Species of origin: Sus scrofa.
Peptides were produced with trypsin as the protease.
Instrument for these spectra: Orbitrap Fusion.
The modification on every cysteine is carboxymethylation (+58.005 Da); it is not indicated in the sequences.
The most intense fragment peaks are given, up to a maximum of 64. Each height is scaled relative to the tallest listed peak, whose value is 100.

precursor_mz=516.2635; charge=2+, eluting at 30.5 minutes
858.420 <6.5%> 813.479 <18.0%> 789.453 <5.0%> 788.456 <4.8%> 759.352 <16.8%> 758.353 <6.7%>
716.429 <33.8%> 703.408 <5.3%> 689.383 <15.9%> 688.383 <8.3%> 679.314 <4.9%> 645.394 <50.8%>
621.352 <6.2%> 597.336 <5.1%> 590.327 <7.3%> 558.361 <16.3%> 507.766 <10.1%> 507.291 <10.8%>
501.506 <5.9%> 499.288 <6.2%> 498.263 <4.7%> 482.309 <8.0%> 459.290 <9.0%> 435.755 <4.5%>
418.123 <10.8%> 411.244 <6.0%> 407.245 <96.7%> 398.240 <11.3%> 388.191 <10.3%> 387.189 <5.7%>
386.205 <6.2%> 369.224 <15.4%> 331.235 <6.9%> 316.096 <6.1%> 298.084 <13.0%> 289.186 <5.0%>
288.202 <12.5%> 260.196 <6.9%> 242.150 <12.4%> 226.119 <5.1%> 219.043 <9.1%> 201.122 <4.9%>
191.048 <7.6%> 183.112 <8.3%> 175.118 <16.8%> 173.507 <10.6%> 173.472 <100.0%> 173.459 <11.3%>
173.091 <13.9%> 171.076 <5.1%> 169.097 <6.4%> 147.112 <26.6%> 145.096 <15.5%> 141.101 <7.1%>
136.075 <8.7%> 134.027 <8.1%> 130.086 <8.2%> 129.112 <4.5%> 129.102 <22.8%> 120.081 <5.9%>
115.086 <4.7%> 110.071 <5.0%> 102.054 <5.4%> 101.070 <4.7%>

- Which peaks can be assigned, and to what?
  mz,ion
101.070,imm. Q
129.102,y1-H2O
130.086,y1-NH3
134.027,a1
141.101,int(PA-CO)
147.112,y1
169.097,int(PA)
191.048,a2
219.043,b2
226.119,int(GPA)
260.196,y2
298.084,b3-H2O
316.096,b3
331.235,y3
386.205,int(ASVQ)
398.240,y8-H2O++
407.245,y8++
435.755,y9++
459.290,y4
558.361,y5
645.394,y6
716.429,y7
813.479,y8

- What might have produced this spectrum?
  CGPASVQAIK (very strong, 99%)
Apparently also in the isolation window: TAVCDIPPR/2 at m/z 515.26, with b2 173.091, y1 175.118, y3 369.224, y4 482.309, y5 597.336, y6 758.353